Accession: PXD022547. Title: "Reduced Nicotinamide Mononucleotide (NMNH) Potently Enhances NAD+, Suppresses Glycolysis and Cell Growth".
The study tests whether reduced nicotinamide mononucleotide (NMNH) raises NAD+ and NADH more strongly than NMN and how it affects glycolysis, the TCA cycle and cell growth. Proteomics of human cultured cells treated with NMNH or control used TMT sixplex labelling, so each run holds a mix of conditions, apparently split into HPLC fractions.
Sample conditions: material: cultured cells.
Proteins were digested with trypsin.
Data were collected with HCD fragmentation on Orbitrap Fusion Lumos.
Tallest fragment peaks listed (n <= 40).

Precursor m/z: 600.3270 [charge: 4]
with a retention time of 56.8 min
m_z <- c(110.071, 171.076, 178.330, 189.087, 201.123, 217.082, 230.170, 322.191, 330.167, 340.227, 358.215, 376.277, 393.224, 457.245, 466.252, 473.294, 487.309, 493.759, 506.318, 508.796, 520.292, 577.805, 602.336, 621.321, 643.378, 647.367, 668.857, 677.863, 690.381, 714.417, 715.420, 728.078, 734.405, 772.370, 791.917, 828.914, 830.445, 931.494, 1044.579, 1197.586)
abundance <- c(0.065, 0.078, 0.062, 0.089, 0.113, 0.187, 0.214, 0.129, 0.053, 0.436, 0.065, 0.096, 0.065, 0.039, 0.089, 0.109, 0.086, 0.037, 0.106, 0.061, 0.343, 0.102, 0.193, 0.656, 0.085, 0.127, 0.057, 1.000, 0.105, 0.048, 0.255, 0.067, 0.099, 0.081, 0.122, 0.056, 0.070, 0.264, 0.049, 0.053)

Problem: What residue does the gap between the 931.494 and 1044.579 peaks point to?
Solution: Spacing 113.085 -> leucine or isoleucine (L/I), residue mass 113.084.

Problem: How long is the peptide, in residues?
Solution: 17 residues in total.

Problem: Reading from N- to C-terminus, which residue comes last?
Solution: It is lysine (K).

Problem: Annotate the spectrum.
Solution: y1 +K[TMT6plex] 376.277, y3++ +FR 340.227, y7++ 520.292, y8++ +D 577.805, y9++ +S 621.321, y10++ +I 677.863, y11++ +I 734.405, y12++ +D 791.917, y13+++ +K[TMT6plex] 647.367, y14+++ +E 690.381, y15+++ +L 728.078, b2 +TD 217.082, b3 +L 330.167, b6 +EK[TMT6plex]D 931.494, b6++ 466.252, b7 +I 1044.579, y10-H2O++ 668.857, b6-H2O++ 457.245, a2 189.087, int(IS) 201.123, int(K[TMT6plex]D) 473.294, int(EK[TMT6plex]) 487.309, int(EK[TMT6plex]D) 602.336, int(DLEK[TMT6plex]) 715.420, tag ion 230.170

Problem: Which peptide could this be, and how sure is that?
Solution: TDLEK[TMT6plex]DIISDTSGDFRK[TMT6plex] [0.99]

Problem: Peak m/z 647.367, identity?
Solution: The peak at m/z 647.367 comes from y13+++, that is, the last 13 residues (KDIISDTSGDFRK), charge 3+.

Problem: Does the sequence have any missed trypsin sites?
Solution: The missed-cleavage count is 2, with no cut after K5 and R16.

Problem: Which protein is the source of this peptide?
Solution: Annexin A2 (ANXA2, P07355), residues 153 to 169; it is shared, with other genes numbering 1.